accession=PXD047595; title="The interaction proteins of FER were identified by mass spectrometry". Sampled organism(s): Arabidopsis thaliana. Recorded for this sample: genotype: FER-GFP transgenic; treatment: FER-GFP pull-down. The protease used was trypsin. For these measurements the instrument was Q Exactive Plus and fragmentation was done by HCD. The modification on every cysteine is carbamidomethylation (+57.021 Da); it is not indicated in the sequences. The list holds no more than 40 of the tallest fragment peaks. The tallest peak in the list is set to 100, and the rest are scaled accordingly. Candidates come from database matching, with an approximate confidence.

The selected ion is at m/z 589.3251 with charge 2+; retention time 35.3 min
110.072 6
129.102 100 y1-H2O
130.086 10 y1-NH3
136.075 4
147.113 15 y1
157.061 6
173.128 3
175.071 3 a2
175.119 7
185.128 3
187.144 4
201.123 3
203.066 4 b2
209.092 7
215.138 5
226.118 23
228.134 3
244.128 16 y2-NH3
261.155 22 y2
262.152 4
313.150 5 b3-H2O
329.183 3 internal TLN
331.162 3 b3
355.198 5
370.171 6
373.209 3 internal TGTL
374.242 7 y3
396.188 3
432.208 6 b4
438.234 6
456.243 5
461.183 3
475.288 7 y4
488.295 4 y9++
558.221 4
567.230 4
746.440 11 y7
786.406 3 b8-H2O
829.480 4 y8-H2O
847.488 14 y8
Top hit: SDKTGTLTLNK, probability 0.99
Mods: none | Monoisotopic mass: 1176.6350 Da | Precursor mass error: +0.5 ppm | Bond coverage: 7 of 10 | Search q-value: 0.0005 | Precursor neutral mass: 1176.636 Da | Cleavage: one end was not made by the enzyme | Residues whose order the peaks leave open: S1-D2, G5-L7